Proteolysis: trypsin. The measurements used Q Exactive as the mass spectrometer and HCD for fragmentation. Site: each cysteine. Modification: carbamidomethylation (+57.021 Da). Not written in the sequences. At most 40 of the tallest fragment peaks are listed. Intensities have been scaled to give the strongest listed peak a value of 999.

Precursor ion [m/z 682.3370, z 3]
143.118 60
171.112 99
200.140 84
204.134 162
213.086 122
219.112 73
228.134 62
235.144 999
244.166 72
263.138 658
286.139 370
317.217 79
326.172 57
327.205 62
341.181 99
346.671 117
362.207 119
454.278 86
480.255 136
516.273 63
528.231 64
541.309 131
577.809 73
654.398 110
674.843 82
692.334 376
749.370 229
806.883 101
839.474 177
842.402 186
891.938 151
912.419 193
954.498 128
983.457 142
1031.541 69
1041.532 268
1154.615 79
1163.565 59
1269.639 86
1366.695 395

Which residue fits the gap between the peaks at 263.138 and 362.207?
Gap of 99.069 observed, consistent with residue mass 99.068 for valine (V).

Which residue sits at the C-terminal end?
Lysine (K)

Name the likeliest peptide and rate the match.
#1 VYVADMPDLSDGQLSHIGK - 99%

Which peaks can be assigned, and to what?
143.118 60 int VA-CO
171.112 99 int VA
200.140 84 none
204.134 162 y(2)
213.086 122 int PD
219.112 73 none
228.134 62 none
235.144 999 a(2)
244.166 72 none
263.138 658 b(2)
286.139 370 int VAD
317.217 79 y(3)
326.172 57 int PDL
327.205 62 none
341.181 99 none
346.671 117 none
362.207 119 b(3)
454.278 86 y(4)
480.255 136 none
516.273 63 none
528.231 64 int PDLSD
541.309 131 y(5)
577.809 73 y(11) 2+
654.398 110 y(6)
674.843 82 y(13)-H2O 2+
692.334 376 none
749.370 229 y(14) 2+
806.883 101 y(15) 2+
839.474 177 y(8)
842.402 186 y(16) 2+
891.938 151 y(17) 2+
912.419 193 none
954.498 128 y(9)
983.457 142 none
1031.541 69 none
1041.532 268 y(10)
1154.615 79 y(11)
1163.565 59 none
1269.639 86 y(12)
1366.695 395 y(13)